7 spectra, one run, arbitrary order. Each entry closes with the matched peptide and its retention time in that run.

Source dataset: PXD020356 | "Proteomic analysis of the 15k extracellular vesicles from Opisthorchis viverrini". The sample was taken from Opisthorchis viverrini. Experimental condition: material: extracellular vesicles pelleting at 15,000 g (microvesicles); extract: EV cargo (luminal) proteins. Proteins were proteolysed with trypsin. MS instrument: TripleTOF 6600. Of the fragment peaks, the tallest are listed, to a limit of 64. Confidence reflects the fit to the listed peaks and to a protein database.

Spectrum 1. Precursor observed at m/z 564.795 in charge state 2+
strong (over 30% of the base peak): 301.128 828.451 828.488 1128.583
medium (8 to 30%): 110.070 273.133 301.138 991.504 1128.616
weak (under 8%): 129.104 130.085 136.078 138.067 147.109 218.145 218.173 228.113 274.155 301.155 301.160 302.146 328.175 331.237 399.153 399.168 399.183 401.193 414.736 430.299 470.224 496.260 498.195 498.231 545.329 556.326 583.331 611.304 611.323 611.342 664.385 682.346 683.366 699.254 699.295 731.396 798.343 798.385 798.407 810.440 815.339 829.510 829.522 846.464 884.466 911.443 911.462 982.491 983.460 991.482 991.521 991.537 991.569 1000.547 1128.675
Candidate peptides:
#1 HYPWDVLAK - firm
Fragment ions: [(331.237, "y(3)"), (430.299, "y(4)"), (545.329, "y(5)"), (731.396, "y(6)"), (828.451, "y(7)"), (414.736, "y(7)++"), (991.521, "y(8)"), (496.260, "y(8)++"), (301.128, "b(2)"), (699.295, "b(5)"), (798.343, "b(6)"), (911.443, "b(7)"), (982.491, "b(8)"), (130.085, "y(1)-NH3"), (810.440, "y(7)-H2O"), (273.133, "a(2)"), (1128.583, "p"), (498.231, "internal PWDV"), (110.070, "H immonium"), (136.078, "Y immonium")]
tR = 27.7 min

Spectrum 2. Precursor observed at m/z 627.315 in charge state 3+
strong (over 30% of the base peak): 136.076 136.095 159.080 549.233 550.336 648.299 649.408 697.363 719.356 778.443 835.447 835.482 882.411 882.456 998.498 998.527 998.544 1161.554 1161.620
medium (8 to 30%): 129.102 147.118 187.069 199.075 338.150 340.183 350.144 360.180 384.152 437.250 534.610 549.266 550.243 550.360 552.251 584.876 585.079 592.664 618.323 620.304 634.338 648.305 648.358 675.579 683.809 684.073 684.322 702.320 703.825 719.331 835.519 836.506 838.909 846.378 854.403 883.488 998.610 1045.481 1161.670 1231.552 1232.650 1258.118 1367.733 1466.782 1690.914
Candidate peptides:
#1 HAEPNVAYYGEVIYVR - firm
Fragment ions: [(437.250, "y(3)"), (550.336, "y(4)"), (649.408, "y(5)"), (778.443, "y(6)"), (835.482, "y(7)"), (998.527, "y(8)"), (1161.620, "y(9)"), (1232.650, "y(10)"), (338.150, "b(3)"), (549.233, "b(5)"), (648.305, "b(6)"), (719.356, "b(7)"), (360.180, "b(7)++"), (882.411, "b(8)"), (1045.481, "b(9)"), (1231.552, "b(11)"), (702.320, "b(7)-NH3"), (136.076, "Y immonium")]
tR = 26.8 min

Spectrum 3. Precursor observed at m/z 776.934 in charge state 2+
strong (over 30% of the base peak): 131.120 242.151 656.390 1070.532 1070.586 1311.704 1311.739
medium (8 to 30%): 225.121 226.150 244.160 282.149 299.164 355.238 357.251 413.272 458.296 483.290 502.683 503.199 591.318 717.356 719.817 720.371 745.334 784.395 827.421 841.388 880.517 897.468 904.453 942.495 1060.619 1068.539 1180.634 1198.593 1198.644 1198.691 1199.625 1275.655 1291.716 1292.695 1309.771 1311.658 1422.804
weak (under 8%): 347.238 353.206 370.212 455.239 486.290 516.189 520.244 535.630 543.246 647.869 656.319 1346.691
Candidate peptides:
#1 LQLQGDELPTTLPK - firm
Fragment ions: [(357.251, "y(3)"), (458.296, "y(4)"), (656.390, "y(6)"), (1070.586, "y(10)"), (1198.644, "y(11)"), (1311.704, "y(12)"), (242.151, "b(2)"), (355.238, "b(3)"), (483.290, "b(4)"), (784.395, "b(7)"), (897.468, "b(8)"), (880.517, "y(8)-H2O"), (1180.634, "y(11)-H2O"), (591.318, "y(11)-NH3++"), (225.121, "b(2)-NH3"), (1292.695, "b(12)-NH3"), (370.212, "internal QLQ")]
tR = 27.2 min

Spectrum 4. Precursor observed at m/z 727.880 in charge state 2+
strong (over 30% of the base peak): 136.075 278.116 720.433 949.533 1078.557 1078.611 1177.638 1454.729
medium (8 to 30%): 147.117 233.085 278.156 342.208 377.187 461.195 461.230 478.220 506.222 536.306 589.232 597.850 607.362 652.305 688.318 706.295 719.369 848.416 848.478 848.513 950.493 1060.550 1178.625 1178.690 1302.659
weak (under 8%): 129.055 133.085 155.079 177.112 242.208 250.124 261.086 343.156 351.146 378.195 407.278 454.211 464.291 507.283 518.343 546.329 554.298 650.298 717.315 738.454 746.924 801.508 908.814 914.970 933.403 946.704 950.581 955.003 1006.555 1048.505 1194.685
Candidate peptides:
#1 YNVETQIAEFIK - firm
Fragment ions: [(536.306, "y(4)"), (720.433, "y(6)"), (848.478, "y(7)"), (949.533, "y(8)"), (1078.557, "y(9)"), (1177.638, "y(10)"), (278.116, "b(2)"), (377.187, "b(3)"), (506.222, "b(4)"), (848.416, "b(7)"), (1048.505, "b(9)"), (1060.550, "y(9)-H2O"), (261.086, "b(2)-NH3"), (717.315, "b(6)-H2O"), (719.369, "p-NH3++"), (136.075, "Y immonium")]
tR = 34.0 min

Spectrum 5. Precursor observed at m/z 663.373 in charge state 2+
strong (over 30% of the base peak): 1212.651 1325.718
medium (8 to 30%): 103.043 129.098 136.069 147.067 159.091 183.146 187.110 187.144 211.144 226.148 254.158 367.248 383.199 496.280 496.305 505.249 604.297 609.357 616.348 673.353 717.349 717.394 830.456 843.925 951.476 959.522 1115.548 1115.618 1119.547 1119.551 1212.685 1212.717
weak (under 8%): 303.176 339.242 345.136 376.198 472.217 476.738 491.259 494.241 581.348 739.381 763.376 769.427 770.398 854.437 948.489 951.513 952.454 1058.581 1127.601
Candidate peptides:
#1 LPGVELIVENSR - firm
Fragment ions: [(376.198, "y(3)"), (604.297, "y(5)"), (717.394, "y(6)"), (959.522, "y(8)"), (1058.581, "y(9)"), (1115.618, "y(10)"), (1212.651, "y(11)"), (211.144, "b(2)"), (496.280, "b(5)"), (609.357, "b(6)"), (183.146, "a(2)")]
tR = 29.2 min

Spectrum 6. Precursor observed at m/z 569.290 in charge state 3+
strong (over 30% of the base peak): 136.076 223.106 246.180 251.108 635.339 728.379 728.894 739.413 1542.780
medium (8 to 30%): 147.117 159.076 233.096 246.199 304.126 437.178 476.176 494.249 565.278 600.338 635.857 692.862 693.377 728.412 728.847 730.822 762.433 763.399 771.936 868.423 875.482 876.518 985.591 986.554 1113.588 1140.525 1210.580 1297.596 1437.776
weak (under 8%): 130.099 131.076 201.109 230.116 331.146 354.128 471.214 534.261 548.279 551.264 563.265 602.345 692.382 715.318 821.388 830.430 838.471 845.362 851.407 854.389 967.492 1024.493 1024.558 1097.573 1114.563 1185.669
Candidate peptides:
#1 YSADGVQFVHQLDVK - firm
Fragment ions: [(246.180, "y(2)"), (602.345, "y(5)"), (739.413, "y(6)"), (838.471, "y(7)"), (1113.588, "y(9)"), (635.339, "y(11)++"), (692.862, "y(12)++"), (728.379, "y(13)++"), (1542.780, "y(14)"), (233.096, "b(2)-H2O"), (304.126, "b(3)-H2O"), (476.176, "b(5)-H2O"), (223.106, "a(2)"), (159.076, "internal SA"), (136.076, "Y immonium")]
tR = 25.4 min

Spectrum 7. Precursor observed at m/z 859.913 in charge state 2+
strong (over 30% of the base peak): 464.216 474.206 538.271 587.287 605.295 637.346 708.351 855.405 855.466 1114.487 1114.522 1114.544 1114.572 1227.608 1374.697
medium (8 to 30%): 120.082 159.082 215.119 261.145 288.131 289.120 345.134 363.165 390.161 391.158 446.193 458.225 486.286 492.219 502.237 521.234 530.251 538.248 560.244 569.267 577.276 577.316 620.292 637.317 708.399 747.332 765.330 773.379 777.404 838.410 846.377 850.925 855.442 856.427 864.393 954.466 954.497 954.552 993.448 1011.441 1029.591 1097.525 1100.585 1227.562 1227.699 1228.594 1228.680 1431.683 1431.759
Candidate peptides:
#1 TGEGFLC(cam)VFAVNNYK - firm
Fragment ions: [(538.271, "y(4)"), (855.442, "y(7)"), (954.497, "y(8)"), (1114.544, "y(9)"), (1227.608, "y(10)"), (1374.697, "y(11)"), (1431.683, "y(12)"), (345.134, "b(4)"), (605.295, "b(6)"), (765.330, "b(7)"), (864.393, "b(8)"), (1011.441, "b(9)"), (521.234, "y(4)-NH3"), (620.292, "y(5)-NH3"), (838.410, "y(7)-NH3"), (1097.525, "y(9)-NH3"), (474.206, "b(5)-H2O"), (587.287, "b(6)-H2O"), (846.377, "b(8)-H2O"), (993.448, "b(9)-H2O"), (850.925, "p-H2O++"), (120.082, "F immonium")]
tR = 34.4 min